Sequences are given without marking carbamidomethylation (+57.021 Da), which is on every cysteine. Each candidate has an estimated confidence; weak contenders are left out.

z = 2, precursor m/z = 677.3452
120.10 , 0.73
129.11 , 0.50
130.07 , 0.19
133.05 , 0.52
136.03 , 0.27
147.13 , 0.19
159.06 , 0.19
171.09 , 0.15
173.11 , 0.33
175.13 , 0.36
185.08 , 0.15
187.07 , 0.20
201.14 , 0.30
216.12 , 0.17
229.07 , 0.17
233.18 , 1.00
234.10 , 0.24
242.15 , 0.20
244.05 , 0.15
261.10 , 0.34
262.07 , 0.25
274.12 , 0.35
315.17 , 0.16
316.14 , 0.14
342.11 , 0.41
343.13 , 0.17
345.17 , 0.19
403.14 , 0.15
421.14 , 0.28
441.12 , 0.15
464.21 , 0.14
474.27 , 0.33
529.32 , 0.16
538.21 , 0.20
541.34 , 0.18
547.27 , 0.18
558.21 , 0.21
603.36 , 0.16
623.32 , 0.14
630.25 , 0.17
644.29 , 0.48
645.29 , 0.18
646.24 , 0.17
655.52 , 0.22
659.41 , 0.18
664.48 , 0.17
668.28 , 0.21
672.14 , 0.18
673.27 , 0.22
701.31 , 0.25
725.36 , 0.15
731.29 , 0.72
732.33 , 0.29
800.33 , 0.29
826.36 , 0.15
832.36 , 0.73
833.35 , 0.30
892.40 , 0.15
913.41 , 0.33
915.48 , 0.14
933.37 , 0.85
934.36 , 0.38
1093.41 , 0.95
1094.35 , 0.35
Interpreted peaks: y1 (175.13), a2 (233.18), b2 (261.10), y2 (274.12), y3 or b3-H2O (403.14), b3 (421.14), y4 (474.27), y10++ (547.27), b5 (623.32), y6 (644.29), y6 iso1 (645.29), p-H2O++ (668.28), y7 (731.29), y7 iso1 (732.33), y8 (832.36), y8 iso1 (833.35), y9 (933.37), y9 iso1 (934.36), y10 (1093.41), y10 iso1 (1094.35)
Suggested sequence: FLCTTSGIAEVR
Chance of being right: 0.99
Theoretical neutral mass: 1352.6758 Da | Bond coverage: 8 of 11 | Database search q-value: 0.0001 | Protein: Integrator complex subunit 1 (IntS1, Q9W1C5) | Residues: 330-341 | Taxon: Drosophila melanogaster | Stretches of unproven order: F1-L2, G7-I8, A9-E10

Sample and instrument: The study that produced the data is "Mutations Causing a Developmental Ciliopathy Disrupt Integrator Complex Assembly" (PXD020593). Species listed for the study: Drosophila melanogaster and Homo sapiens. Sample conditions: strain: S2. Digestion enzyme: trypsin. Mass spectrometer used: Orbitrap Fusion. Fragment m/z values are accurate only to about 0.5.